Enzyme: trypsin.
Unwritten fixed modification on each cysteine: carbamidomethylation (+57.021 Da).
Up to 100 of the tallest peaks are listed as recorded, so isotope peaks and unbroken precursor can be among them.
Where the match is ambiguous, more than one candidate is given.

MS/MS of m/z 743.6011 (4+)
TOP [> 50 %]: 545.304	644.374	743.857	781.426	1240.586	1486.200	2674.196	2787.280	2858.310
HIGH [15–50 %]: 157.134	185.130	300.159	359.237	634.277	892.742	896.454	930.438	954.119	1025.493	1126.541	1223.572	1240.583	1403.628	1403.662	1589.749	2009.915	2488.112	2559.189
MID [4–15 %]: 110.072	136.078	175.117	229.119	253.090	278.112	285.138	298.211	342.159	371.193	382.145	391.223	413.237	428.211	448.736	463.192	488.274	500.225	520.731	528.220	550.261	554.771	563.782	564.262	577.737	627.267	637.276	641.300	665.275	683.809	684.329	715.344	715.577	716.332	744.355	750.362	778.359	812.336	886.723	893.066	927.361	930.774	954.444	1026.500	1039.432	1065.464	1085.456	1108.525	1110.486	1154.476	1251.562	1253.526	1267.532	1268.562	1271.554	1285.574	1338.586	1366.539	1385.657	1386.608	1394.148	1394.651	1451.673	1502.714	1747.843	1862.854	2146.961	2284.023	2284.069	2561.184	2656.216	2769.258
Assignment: IAIDAGFHHFDSASVYNTEDHVGEAIR (prob. 99%)
Mods: none
Share of listed intensity explained: 70%
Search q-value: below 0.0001
Precursor neutral mass: 2970.375 Da
Fragment matches: 175.12 (y(1)); 359.24 (y(3)); 488.27 (y(4)); 545.30 (y(5)); 644.37 (y(6)); 781.43 (y(7)); 391.22 (y(7)²⁺); 896.45 (y(8)); 448.74 (y(8)²⁺); 1025.49 (y(9)); 1126.54 (y(10)); 563.78 (y(10)²⁺); 1240.59 (y(11)); 1403.66 (y(12)); 1502.71 (y(13)); 1589.75 (y(14)); 1747.84 (y(16)); 1862.85 (y(17)); 2009.92 (y(18)); 2146.96 (y(19)); 716.33 (y(19)³⁺); 2284.02 (y(20)); 2488.11 (y(22)); 2559.19 (y(23)); 2674.20 (y(24)); 2787.28 (y(25)); 1394.15 (y(25)²⁺); 2858.31 (y(26)); 185.13 (b(2)); 298.21 (b(3)); 413.24 (b(4)); 1108.53 (y(10)-H2O); 554.77 (y(10)-H2O²⁺); 1223.57 (y(11)-NH3); 1385.66 (y(12)-H2O); 1386.61 (y(12)-NH3); 1065.46 (y(19)-NH3²⁺); 1271.55 (y(23)-NH3²⁺); 2656.22 (y(24)-H2O); 2769.26 (y(25)-H2O); 1451.67 (b(14)-H2O); 157.13 (a(2)); 1486.20 (p²⁺); 229.12 (internal ID); 253.09 (internal DH); 278.11 (internal YN); 285.14 (internal FH); 300.16 (internal AID); 342.16 (internal GFH); 371.19 (internal AIDA); 110.07 (Imm-H); 136.08 (Imm-Y); 1026.50 (y(9) iso1); 1394.65 (y(25)²⁺ iso1)